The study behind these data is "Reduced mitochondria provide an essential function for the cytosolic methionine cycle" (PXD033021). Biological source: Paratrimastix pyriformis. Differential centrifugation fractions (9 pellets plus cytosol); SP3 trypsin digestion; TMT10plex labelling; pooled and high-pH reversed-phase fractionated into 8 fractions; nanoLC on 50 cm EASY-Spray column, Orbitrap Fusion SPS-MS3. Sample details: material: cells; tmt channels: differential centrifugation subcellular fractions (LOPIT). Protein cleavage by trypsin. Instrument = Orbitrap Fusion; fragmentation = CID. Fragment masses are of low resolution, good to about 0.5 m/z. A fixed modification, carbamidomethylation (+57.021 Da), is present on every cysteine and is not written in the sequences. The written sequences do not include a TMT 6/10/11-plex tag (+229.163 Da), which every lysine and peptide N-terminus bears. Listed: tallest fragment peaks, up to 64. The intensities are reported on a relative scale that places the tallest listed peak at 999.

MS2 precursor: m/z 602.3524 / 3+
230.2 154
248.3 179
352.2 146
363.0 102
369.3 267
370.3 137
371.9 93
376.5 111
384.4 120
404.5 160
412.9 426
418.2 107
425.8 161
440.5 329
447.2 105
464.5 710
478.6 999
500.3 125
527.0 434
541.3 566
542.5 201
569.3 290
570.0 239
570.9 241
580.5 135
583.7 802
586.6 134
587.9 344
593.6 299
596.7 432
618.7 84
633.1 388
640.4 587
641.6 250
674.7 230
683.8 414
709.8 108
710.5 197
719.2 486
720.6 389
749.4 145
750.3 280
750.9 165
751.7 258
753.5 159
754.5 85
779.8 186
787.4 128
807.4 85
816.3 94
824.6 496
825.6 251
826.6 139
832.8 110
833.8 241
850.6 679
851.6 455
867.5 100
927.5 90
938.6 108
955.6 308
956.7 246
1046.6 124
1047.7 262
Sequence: RVPGQGMPIVTAPPR, firm, 99%
Modifications: only the fixed ones
Elemental formula: C77[13C]4H138N23[15N]O20S
Calculated monoisotopic mass: 1804.0344 Da
Intensity explained: 56%
Backbone bonds with an ion: 9 of 14
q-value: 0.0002
Source protein: Heat shock protein 40 (PAPYR_1855, A0ABQ8USC3)
Protein positions: 268-282
Measured neutral mass: 1804.035 Da
Residues whose order the peaks leave open: R1-Q5
Interpreted peaks:
369.3 y3
384.4 b5^2
412.9 b6^2
425.8 y8^2
440.5 y4
478.6 b7^2
527.0 b8^2
541.3 y5
583.7 b9^2
596.7 parent-H2O^3
633.1 b10^2
640.4 y6
641.6 y6 iso1
674.7 b11-H2O^2
683.8 b11^2
719.2 b12^2
753.5 y7
754.5 y7 iso1
816.3 b14^2
824.6 b6
825.6 b6 iso1
850.6 y8
851.6 y8 iso1
955.6 b7